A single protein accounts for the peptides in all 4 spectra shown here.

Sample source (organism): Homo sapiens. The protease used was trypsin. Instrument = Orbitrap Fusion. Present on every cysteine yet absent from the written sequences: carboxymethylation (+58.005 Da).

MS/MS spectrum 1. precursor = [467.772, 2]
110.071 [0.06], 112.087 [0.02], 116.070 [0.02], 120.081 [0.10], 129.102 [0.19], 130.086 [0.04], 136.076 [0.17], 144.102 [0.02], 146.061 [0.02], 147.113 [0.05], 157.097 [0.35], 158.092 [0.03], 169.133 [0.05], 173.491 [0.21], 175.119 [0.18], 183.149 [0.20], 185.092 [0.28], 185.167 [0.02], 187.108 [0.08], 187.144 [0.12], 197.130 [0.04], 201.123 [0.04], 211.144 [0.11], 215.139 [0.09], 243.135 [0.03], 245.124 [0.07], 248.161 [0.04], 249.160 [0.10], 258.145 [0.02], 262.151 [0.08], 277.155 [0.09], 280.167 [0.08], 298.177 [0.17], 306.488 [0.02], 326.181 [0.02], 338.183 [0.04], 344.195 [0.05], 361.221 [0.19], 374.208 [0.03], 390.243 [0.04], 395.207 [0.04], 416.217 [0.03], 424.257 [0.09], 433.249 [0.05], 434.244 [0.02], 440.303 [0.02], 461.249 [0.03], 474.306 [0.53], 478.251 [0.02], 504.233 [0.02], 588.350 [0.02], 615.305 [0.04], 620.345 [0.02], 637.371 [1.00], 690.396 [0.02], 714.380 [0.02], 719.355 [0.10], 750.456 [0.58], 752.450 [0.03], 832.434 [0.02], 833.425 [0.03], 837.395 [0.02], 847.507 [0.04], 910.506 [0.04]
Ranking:
1. SPLYLVSR: 99%
Identified fragments: 637.371 (y5), 750.456 (y6), 474.306 (y4), 157.097 (a2), 185.092 (b2), 183.149 (internal PL-CO), 361.221 (y3), 175.119 (y1), 298.177 (b3), 136.076 (Imm-Y), 211.144 (internal PL), 249.160 (internal LY-CO), 277.155 (internal LY), 424.257 (y7²⁺), 280.167 (b3-H2O), 187.108 (internal VS), 262.151 (y2), 245.124 (y2-NH3), 344.195 (y3-NH3), 847.507 (y7), 390.243 (internal LYL), 374.208 (internal PLY), 158.092 (y1-NH3), 620.345 (y5-NH3), 112.087 (Imm-R-NH3)

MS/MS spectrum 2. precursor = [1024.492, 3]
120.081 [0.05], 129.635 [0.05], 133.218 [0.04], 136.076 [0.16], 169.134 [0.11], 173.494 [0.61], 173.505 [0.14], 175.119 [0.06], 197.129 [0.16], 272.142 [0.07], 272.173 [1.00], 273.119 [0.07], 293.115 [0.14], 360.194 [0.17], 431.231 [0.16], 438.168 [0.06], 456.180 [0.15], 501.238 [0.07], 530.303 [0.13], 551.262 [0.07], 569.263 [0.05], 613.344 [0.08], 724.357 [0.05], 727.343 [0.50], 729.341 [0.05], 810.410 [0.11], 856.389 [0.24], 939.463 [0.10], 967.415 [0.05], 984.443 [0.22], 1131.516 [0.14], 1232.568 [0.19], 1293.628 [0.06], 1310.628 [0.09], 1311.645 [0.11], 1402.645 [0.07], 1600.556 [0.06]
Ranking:
1. EYYIQLESGQVPVYAVTFQEPENDPR: 99%
Identified fragments: 272.173 (y2), 727.343 (y6), 856.389 (y7), 984.443 (y8), 1232.568 (y10), 360.194 (internal PVY), 431.231 (internal PVYA), 197.129 (internal VP), 136.076 (Imm-Y), 456.180 (b3), 1131.516 (y9), 293.115 (b2), 530.303 (internal PVYAV), 810.410 (b6), 169.134 (internal VP-CO), 939.463 (b7), 1310.628 (b11), 273.119 (internal SGQ), 1402.645 (y12), 551.262 (b4-H2O), 501.238 (y4), 1293.628 (b11-NH3), 175.119 (y1), 438.168 (b3-H2O), 967.415 (y8-NH3), 569.263 (b4), 120.081 (Imm-F)

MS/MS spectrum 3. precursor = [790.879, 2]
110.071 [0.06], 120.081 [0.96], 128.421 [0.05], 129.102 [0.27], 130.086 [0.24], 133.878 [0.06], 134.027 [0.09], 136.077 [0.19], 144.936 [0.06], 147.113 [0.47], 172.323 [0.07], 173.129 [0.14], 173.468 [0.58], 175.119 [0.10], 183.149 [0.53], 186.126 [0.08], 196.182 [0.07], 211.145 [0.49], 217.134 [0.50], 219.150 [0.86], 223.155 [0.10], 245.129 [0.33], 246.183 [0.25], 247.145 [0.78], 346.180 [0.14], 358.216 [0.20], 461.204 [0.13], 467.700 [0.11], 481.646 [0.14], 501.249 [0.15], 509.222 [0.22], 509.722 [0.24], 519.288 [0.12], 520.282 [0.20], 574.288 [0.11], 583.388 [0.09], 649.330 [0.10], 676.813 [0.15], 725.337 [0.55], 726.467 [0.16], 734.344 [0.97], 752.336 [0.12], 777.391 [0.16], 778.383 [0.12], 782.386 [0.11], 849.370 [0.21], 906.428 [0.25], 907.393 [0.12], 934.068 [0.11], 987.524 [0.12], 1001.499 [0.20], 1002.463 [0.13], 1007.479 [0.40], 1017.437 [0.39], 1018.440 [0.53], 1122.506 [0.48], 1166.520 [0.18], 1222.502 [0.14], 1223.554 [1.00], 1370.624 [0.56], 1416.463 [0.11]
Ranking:
1. LPFTDTEQECLVK: 99%
Identified fragments: 1223.554 (y10), 734.344 (y12²⁺), 120.081 (Imm-F), 1370.624 (y11), 725.337 (y12-H2O²⁺), 183.149 (a2), 217.134 (internal PF-CO), 211.145 (b2), 1122.506 (y9), 147.113 (y1), 1007.479 (y8), 245.129 (internal PF), 129.102 (y1-H2O), 246.183 (y2), 906.428 (y7), 130.086 (y1-NH3), 520.282 (y4), 358.216 (b3), 777.391 (y6), 676.813 (y11-H2O²⁺), 1222.502 (b10), 346.180 (internal PFT), 461.204 (internal PFTD), 574.288 (b5), 649.330 (y5)

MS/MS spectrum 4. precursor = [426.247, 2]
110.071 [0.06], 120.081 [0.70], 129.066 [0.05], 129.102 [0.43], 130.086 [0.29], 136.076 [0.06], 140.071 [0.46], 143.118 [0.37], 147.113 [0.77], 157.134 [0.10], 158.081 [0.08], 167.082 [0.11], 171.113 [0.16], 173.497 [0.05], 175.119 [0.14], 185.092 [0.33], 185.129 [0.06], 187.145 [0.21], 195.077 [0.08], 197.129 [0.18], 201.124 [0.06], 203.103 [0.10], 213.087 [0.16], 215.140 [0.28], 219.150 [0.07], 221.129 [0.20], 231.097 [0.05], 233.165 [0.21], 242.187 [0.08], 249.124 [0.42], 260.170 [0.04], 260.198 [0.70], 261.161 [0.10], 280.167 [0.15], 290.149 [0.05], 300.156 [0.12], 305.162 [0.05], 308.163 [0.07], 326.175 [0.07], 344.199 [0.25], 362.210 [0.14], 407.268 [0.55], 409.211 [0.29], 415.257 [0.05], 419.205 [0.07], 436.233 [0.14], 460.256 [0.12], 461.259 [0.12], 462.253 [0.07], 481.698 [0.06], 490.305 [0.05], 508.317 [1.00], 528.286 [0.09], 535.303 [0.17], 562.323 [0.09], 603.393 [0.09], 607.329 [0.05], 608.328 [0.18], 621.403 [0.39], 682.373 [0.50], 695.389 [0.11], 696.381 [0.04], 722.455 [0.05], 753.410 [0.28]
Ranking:
1. ETLTFLK: 99%
Identified fragments: 508.317 (y4), 147.113 (y1), 120.081 (Imm-F), 260.198 (y2), 407.268 (y3), 129.102 (y1-H2O), 621.403 (y5), 130.086 (y1-NH3), 344.199 (internal LTF-H2O), 213.087 (b2-H2O), 362.210 (internal LTF), 203.103 (a2), 603.393 (y5-H2O), 242.187 (y2-H2O), 326.175 (b3-H2O), 722.455 (y6), 490.305 (y4-H2O), 231.097 (b2)

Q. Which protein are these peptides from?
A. Protein ELYS (AHCTF1, Q8WYP5).